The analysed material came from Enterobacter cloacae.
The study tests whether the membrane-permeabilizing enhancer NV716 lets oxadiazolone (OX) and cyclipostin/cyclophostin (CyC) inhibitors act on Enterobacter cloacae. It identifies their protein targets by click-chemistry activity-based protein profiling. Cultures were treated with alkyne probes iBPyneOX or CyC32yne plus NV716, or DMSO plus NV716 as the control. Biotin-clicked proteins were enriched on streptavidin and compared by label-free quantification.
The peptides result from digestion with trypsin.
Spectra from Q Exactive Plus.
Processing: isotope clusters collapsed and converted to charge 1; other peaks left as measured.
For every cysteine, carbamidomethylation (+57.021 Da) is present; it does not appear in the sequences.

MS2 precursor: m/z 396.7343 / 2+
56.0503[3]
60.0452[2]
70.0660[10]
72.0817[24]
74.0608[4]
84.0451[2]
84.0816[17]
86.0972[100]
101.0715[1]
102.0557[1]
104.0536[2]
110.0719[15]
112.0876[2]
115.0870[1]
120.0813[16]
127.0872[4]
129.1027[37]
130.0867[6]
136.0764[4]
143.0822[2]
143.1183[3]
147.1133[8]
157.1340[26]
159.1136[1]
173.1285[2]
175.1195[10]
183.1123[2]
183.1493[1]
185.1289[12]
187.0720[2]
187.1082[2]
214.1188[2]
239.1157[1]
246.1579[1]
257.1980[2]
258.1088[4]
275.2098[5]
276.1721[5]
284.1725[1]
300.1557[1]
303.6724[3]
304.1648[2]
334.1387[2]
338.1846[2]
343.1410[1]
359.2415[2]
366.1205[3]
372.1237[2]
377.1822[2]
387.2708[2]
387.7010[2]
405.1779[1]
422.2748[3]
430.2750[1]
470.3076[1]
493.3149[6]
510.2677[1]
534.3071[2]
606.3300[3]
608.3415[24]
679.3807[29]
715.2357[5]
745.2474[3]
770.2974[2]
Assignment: LADAFKK
Assignment confidence: 99%
Elemental formula: C37H61N9O10
Precursor mass error: -0.1 ppm
Intensity explained: 69%
Bond coverage: 6 of 6
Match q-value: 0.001
Species: Enterobacter cloacae
Precursor neutral mass: 791.454 Da
Fragment annotation:
* 147.1133 = y1+
* 275.2098 = y2+
* 422.2748 = y3+
* 493.3149 = y4+
* 608.3415 = y5+
* 679.3807 = y6+
* 185.1289 = b2+
* 300.1557 = b3+
* 129.1027 = y1-H2O+
* 130.0867 = y1-NH3+
* 257.1980 = y2-H2O+
* 157.1340 = a2+
* 187.0720 = internal AD
* 258.1088 = internal ADA
* 276.1721 = internal FK
* 334.1387 = internal DAF
* 405.1779 = internal ADAF
* 84.0816 = imm(K-NH3)
* 86.0972 = imm(L/I)
* 120.0813 = imm(F)